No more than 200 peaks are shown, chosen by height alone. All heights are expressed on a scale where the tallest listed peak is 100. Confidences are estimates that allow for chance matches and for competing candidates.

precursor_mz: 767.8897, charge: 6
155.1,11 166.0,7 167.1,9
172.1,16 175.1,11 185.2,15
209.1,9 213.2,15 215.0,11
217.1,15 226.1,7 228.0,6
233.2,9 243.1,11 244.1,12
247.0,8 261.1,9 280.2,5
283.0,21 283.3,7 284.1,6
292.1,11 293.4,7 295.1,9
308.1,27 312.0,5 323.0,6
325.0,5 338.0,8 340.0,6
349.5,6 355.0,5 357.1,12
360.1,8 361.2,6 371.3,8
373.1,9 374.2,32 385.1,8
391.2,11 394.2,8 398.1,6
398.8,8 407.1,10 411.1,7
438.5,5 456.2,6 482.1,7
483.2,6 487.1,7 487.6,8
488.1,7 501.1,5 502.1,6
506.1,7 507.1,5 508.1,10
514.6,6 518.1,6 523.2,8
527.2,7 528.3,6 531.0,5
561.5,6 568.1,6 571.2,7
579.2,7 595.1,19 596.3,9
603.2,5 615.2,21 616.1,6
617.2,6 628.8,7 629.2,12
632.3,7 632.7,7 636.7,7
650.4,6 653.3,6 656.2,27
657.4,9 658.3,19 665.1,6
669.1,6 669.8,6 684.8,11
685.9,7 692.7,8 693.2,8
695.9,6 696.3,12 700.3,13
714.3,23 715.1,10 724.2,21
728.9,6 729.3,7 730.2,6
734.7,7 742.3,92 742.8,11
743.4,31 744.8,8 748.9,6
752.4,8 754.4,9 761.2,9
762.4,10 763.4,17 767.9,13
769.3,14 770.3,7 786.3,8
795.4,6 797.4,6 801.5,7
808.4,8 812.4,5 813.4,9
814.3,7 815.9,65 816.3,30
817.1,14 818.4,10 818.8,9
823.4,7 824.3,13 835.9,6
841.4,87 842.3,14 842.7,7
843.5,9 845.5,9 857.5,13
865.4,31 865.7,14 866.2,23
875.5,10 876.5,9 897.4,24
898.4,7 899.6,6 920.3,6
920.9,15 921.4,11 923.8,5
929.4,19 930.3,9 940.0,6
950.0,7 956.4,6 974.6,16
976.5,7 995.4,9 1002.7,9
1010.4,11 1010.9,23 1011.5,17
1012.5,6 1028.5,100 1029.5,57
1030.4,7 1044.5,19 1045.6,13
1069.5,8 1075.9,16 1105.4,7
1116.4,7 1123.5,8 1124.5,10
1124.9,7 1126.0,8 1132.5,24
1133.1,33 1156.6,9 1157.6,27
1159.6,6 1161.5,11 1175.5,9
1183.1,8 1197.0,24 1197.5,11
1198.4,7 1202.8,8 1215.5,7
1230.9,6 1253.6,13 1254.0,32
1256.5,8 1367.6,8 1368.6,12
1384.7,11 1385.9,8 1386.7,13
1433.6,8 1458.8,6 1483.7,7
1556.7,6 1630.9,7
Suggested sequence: (cam)-LHTDAFVPGQPFELQFLVLENEYQVFVNNKPIC(cam)QFAHR (50%); else LH(cam)TDAFVPGQPFELQFLVLENEYQVFVNNKPIC(cam)QFAHR (20%)
Peak identities (best match):
175.1 → y1
280.2 → a2
295.1 → y2-NH3
308.1 → b2
391.2 → b3-H2O
658.3 → y5
714.3 → a6
742.3 → b6
813.4 → a7
815.9 → y13^2+
818.4 → y6
823.4 → b7-H2O
841.4 → b7
842.3 → b7 13C
865.4 → y14^2+
929.4 → y15^2+
995.4 → b9
1010.9 → y16^2+
1028.5 → y8
1029.5 → y8 13C
1123.5 → b10
1132.5 → y18^2+
1156.6 → y9
1197.0 → y19^2+
1254.0 → y20^2+
1384.7 → y11
1385.9 → y11 13C
1483.7 → y12
1630.9 → y13

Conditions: Cleaved with trypsin. Tandem mass spectra were obtained by HCD. Fragment m/z values are accurate only to about 0.5.